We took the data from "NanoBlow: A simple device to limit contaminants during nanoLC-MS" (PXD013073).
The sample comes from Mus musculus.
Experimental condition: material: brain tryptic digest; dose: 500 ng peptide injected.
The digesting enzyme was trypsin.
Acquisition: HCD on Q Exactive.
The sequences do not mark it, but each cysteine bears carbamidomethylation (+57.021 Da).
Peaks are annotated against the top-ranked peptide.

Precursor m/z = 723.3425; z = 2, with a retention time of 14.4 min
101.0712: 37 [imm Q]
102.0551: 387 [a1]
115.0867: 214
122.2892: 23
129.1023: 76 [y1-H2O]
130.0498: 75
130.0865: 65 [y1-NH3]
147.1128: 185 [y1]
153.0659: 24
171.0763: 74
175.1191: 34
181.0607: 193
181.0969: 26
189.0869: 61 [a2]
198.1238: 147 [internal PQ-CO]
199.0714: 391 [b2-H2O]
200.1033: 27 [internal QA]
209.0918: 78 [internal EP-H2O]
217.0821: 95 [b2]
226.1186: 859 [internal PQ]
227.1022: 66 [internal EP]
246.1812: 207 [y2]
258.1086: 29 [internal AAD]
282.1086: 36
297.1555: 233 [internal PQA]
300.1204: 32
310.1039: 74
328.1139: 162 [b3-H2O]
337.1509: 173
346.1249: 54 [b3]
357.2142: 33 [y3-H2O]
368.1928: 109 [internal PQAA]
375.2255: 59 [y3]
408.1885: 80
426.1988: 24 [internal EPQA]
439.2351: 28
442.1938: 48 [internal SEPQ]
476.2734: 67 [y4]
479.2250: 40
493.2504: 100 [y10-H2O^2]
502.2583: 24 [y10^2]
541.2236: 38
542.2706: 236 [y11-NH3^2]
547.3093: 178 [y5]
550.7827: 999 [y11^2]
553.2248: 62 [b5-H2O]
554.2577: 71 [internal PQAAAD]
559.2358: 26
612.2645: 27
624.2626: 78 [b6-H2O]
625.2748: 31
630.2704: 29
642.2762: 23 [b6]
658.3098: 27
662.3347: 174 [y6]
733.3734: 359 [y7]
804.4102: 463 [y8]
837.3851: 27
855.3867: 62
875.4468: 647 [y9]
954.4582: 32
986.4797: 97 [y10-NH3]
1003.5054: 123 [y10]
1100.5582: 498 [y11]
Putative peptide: ESEPQAAADATEVK
Confidence: 99%
Modifications: none; Formula: C59H96N16O26; Theoretical neutral mass: 1444.6682 Da; Precursor mass error: +1.6 ppm; Bond coverage: 12 of 13; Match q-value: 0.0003; Protein: Brain acid soluble protein 1 (Basp1, Q91XV3); Protein positions: 39-52; Organism: Mus musculus